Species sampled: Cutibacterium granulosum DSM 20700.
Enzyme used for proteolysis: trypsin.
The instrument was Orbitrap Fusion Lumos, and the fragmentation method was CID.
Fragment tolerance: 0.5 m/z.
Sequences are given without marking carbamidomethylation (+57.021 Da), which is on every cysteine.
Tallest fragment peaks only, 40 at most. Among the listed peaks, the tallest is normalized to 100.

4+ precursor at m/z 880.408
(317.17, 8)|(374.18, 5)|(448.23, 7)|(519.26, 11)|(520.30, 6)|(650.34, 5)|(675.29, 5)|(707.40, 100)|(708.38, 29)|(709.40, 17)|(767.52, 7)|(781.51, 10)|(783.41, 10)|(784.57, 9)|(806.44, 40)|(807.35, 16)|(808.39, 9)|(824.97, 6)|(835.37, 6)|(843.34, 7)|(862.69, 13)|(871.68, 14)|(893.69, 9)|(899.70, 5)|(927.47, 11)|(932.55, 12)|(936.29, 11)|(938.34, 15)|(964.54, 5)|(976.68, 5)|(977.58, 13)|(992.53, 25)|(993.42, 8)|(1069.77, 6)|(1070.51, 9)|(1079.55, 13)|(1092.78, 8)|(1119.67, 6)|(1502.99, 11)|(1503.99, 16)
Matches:
#1 TPGHPEYGHTDFVETTTGPLGSGTSN(+0.98)AVGMAMAAR [moderate, 75%]
Observed mass: 3517.603 Da
Fragment annotation:
- 317.17: y3 +AAR
- 448.23: y4 +M
- 519.26: y5 +A
- 650.34: y6 +M
- 707.40: y7 +G
- 806.44: y8 +V
- 992.53: y10 +N(+0.98)A
- 1079.55: y11 +S
- 824.97: y18++
- 976.68: y21++ +TTT
- 835.37: b15++
- 936.29: b17++ +TT
- 964.54: b18++ +G
- 1069.77: b20++ +PL
- 843.34: b25+++
- 938.34: b28+++ +N(+0.98)AV
- 708.38: y7 isotope
- 807.35: y8 isotope
- 993.42: y10 isotope